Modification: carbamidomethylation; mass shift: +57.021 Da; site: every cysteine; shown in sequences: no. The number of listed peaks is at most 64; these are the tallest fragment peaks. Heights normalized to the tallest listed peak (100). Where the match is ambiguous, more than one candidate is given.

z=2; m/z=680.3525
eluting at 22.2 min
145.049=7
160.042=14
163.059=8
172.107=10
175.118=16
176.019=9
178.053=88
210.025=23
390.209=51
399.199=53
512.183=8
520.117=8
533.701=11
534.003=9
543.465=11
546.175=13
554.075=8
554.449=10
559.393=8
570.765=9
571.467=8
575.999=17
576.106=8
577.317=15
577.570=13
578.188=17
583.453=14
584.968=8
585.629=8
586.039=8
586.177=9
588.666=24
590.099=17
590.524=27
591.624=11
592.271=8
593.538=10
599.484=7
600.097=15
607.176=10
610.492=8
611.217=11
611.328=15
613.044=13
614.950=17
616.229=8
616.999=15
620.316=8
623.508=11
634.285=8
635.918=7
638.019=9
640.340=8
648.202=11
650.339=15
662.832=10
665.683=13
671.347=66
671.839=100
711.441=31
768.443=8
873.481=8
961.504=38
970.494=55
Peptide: [+27.9949]-RVDQLKSDQSR - tentative, 50%
Observed mass: 1358.690 Da
Fragment matches: y1 175.12, y3 390.21, y5 592.27, y8 961.50, b3 399.20, b5 640.34, b6 768.44, b8 970.49, precursor-H2O 2+ 671.35, precursor-NH3 2+ 671.84

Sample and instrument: The sample was taken from Mus musculus. Conditions of this sample: material: keratinocytes; genotype: Cre-inducible TurboID-MAP3K1 transgenic. The enzyme used for digestion was trypsin. The spectra come from Orbitrap Eclipse, and fragmentation was by HCD.